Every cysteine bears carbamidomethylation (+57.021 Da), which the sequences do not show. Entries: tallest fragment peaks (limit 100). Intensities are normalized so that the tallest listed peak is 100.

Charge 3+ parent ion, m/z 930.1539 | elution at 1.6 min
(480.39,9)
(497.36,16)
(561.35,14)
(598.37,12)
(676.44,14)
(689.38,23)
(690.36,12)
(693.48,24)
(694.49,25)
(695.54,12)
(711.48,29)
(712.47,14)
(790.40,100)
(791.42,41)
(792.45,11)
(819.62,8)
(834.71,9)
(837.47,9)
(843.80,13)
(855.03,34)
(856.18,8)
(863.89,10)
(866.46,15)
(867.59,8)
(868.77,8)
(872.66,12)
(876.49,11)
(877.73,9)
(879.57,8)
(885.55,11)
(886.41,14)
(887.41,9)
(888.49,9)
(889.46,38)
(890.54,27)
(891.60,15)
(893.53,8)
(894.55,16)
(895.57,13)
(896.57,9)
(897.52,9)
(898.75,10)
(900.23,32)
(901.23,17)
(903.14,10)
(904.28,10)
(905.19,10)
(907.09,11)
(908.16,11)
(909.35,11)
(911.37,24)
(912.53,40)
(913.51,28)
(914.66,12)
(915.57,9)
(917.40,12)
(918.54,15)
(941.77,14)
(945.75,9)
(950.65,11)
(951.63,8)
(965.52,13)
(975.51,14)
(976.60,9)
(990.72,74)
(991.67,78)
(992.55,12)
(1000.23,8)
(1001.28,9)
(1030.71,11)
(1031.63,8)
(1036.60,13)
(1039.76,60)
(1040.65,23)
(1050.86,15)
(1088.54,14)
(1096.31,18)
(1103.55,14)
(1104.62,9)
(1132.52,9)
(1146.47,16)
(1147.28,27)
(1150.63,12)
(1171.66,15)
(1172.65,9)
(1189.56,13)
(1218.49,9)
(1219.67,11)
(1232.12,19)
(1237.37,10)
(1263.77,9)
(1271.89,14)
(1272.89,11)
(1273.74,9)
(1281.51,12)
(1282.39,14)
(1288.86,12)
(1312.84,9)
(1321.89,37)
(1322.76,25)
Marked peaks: 561.35 y5+, 689.38 y6+ +Q, 790.40 y7+ +T, 889.46 y8+ +V, 1103.55 y10+ +IT, 876.49 y15++, 1039.76 y18++ +PQT, 1096.31 y19++ +L, 497.36 b5+, 598.37 b6+ +T, 711.48 b7+ +L, 1150.63 b11+, 900.23 b16++, 950.65 b17++ +T, 1000.23 b18++ +V, 1321.89 b24++, 693.48 b7-H2O+, 694.49 b7-NH3+, 990.72 y9+ or y17++, 690.36 y6+ 13C, 695.54 b7-NH3+ 13C, 712.47 b7+ 13C, 791.42 y7+ 13C, 890.54 y8+ 13C, 1104.62 y10+ 13C
Proposed peptide: NVLGLTLPQTLEQYDITVTQDEAVK, firm, 99%
PTMs: none | Calculated monoisotopic mass: 2787.4542 Da | Precursor mass error: -5.1 ppm | Bonds covered: 12 of 24 | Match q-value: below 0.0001 | Measured neutral mass: 2787.440 Da | Order not shown by the fragments: N1-L5, P8-T10, E12-D15, D21-V24

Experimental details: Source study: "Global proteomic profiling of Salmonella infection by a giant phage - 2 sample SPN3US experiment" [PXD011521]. Proteins were cut into peptides with trypsin. For these measurements the instrument was LTQ Orbitrap Velos. The fragment scans are low resolution (about ±0.5 m/z).